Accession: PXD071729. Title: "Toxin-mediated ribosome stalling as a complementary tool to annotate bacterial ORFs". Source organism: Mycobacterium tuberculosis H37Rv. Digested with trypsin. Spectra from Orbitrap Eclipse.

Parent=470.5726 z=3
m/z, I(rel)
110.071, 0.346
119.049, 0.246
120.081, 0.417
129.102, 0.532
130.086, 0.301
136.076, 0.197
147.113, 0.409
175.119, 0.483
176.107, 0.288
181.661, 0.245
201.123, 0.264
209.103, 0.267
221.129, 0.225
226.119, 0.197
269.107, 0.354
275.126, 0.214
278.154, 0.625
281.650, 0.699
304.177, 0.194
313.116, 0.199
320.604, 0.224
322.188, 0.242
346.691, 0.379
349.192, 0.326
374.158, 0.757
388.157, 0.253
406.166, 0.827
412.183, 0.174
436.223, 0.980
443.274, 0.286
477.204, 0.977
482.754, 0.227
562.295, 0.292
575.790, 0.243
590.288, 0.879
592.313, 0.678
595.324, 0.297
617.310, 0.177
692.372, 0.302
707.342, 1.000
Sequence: MHHALIDGVSAMK [0.99]
Mods: none; Chemical formula: C60H100N18O17S2; Theoretical neutral mass: 1408.6955 Da; Bond coverage: 10 of 12; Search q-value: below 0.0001; Protein match: Probable diacyglycerol O-acyltransferase tgs2 (tgs2, P9WKC7); Order taken from the database: M1-H2, G8-V9
Matched peaks:
| m/z | ion |
|---|---|
| 110.071 | imm. H |
| 129.102 | y1-H2O+ |
| 130.086 | y1-NH3+ |
| 147.113 | y1+ |
| 209.103 | HA internal |
| 269.107 | b2+ |
| 275.126 | HH internal |
| 278.154 | y2+ |
| 322.188 | HAL internal |
| 349.192 | y3+ |
| 388.157 | b3-H2O+ |
| 406.166 | b3+ |
| 436.223 | y4+ |
| 477.204 | b4+ |
| 562.295 | y11-H2O++ |
| 590.288 | b5+ |
| 592.313 | y6+ |
| 707.342 | y7+ |